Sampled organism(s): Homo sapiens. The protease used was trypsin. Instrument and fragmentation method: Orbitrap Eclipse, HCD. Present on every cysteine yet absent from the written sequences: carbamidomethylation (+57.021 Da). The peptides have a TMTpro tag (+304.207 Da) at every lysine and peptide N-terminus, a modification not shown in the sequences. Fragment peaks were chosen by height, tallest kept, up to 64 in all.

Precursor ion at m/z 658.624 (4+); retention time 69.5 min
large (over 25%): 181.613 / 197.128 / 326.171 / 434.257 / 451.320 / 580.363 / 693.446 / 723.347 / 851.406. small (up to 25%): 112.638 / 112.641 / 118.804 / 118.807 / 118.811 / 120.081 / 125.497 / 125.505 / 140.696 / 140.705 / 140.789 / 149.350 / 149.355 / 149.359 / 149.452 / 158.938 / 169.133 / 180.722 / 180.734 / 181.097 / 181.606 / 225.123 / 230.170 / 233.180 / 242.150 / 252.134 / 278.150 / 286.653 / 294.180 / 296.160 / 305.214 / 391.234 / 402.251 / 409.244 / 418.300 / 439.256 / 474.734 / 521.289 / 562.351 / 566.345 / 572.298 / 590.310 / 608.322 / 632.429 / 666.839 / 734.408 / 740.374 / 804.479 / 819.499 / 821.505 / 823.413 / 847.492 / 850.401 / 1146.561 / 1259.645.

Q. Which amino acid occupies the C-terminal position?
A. K, that is, lysine.

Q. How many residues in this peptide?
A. It contains 18 residues.

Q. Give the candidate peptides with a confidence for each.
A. ESSDQPPTIPVEILQLEK [near certain, 99%]

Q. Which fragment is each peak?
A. 851.406 [b5] | 723.347 [b4] | 451.320 [y1] | 580.363 [y2] | 326.171 [PVE internal] | 693.446 [y3] | 197.128 [PV internal] | 434.257 [b1] | 278.150 [PPT-H2O internal] | 409.244 [PPTI internal] | 305.214 [tag ion] | 169.133 [PV-CO internal] | 823.413 [a5] | 439.256 [IPVE internal] | 296.160 [PPT internal] | 821.505 [y4] | 608.322 [b3] | 804.479 [y4-NH3] | 590.310 [b3-H2O] | 521.289 [b2] | 1259.645 [b9] | 1146.561 [b8] | 242.150 [LQ internal] | 562.351 [y2-H2O] | 402.251 [y4-H2O++]